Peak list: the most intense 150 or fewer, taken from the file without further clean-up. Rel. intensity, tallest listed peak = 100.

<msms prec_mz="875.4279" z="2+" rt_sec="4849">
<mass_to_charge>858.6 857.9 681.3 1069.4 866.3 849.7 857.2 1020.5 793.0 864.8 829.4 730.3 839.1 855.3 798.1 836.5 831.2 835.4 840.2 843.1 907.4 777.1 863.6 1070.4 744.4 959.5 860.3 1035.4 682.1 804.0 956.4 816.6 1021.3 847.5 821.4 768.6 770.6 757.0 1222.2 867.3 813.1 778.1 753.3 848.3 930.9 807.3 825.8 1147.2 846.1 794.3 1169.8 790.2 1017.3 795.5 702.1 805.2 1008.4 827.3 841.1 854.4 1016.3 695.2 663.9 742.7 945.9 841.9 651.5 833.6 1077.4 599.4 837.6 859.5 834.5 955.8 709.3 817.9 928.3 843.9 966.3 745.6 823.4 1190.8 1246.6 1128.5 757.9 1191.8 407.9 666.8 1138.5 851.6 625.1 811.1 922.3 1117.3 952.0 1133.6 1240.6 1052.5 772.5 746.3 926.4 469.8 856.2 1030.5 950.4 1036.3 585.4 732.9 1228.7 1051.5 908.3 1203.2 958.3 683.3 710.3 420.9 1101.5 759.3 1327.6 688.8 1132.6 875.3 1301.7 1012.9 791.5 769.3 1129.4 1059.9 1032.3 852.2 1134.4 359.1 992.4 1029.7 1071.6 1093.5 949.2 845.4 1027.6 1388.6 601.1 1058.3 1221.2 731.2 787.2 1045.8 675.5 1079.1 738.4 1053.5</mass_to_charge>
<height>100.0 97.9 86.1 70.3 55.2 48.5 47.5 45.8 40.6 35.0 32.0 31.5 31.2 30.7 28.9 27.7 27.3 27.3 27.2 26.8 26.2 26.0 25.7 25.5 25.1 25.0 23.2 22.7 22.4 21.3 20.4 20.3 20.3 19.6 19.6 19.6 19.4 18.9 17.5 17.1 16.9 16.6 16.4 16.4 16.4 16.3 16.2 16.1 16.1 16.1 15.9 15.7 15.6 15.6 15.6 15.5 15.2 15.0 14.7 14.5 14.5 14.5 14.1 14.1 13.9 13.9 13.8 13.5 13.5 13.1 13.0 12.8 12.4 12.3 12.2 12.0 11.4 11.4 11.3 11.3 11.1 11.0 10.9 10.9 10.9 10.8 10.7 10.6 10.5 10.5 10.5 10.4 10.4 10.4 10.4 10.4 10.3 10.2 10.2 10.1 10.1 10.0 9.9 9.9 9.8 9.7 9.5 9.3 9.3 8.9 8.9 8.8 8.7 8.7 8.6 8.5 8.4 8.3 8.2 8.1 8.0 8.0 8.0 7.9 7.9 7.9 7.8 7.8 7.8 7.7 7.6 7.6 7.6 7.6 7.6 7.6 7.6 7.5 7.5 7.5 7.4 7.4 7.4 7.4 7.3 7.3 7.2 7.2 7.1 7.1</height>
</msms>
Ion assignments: 681.3 y(6), 730.3 b(7), 731.2 b(7) iso1, 794.3 y(7), 866.3 p-H2O++, 907.4 y(8), 908.3 y(8) iso1, 956.4 b(9), 1020.5 y(9), 1021.3 y(9) iso1, 1051.5 b(10)-H2O, 1069.4 b(10), 1070.4 b(10) iso1, 1133.6 y(10), 1301.7 y(12), 1388.6 y(13)
Suggested sequence: DMDSPAILLLGDNYGR
P(correct): 99%
Modifications: none | Elemental formula: C75H120N20O26S | Theoretical neutral mass: 1748.8403 Da | Error: +0.5 ppm | Bonds covered: 7 of 15 | Residues the ladder does not order: D1-D3, P5-A6, G11-R16

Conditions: The protease used was trypsin. Fragmentation: CID. Low-resolution MS/MS; allow 0.5 m/z on fragment masses.